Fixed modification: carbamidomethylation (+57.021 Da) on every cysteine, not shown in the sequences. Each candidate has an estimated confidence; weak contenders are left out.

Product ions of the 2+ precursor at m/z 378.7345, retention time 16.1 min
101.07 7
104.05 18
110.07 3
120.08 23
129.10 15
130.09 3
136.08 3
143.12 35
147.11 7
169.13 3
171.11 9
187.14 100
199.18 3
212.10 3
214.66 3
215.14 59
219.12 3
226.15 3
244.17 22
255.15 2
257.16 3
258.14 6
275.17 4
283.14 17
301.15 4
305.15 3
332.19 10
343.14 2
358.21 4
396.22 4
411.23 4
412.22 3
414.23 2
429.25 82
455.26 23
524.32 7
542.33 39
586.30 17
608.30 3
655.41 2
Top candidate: TLIPGQK
Reliability: 99%
Runners-up: none
Mods: none
Chemical formula: C34H61N9O10
Theoretical neutral mass: 755.4541 Da
Explained intensity: 65%
Cleavages seen: 6 of 6
Observed mass: 755.454 Da
Cleavage: one end was not made by the enzyme
Matched peaks: 101.07 Imm-Q; 129.10 y1-18; 130.09 y1-17; 147.11 y1; 187.14 a2; 215.14 b2; 257.16 y2-18; 258.14 y2-17; 275.17 y2; 283.14 int. PGQ; 332.19 y3; 396.22 int. IPGQ; 411.23 y4-18; 412.22 y4-17; 429.25 y4; 542.33 y5; 655.41 y6

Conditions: The sample was obtained from Legionella pneumophila. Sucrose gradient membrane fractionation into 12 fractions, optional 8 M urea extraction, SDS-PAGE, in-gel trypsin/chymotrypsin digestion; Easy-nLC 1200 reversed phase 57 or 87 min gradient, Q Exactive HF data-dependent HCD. Protein digestion was performed with trypsin. These are HCD spectra.